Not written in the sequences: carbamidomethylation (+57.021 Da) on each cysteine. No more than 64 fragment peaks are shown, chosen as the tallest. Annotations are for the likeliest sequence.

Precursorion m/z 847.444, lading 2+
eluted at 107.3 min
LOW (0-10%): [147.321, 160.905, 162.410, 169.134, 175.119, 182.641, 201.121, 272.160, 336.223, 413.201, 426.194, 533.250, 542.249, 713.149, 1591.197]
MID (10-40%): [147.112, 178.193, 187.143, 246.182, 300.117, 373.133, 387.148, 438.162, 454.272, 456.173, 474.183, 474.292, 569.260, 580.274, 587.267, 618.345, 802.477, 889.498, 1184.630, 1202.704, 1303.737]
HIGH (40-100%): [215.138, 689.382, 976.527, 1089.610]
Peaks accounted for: 147.112 is y(1); 187.143 is internal TI-28; 215.138 is internal TI; 246.182 is y(2); 272.160 is internal SLA; 373.133 is b(4)-18; 474.183 is b(5)-18; 474.292 is y(4); 587.267 is b(6)-18; 618.345 is y(6); 689.382 is y(7); 802.477 is y(8); 889.498 is y(9); 976.527 is y(10); 1089.610 is y(11); 1202.704 is y(12); 1303.737 is y(13)
Putative IDs:
- SSSETILSSLAGSDIVK, probability 0.99
Elemental formula: C71H124N18O29
Matched intensity: 66%
Bonds covered: 11 of 16
Protein: Cerebellar degeneration-related protein 2 (CDR2, Q01850)
Protein positions: 309-325
Taxon: Homo sapiens
Precursor neutral mass: 1692.873 Da
Order not shown by the fragments: S1-E4, G12-S13, D14-I15

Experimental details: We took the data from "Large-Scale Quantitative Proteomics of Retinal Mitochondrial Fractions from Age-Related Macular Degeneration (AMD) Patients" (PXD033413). The sample was prepared from Homo sapiens. Conditions of this sample: material: retinal pigment epithelium, organelle-enriched fraction; clinical group: early AMD (Minnesota Grading System stage 2). Digestion: trypsin. Spectra from Orbitrap Fusion Lumos.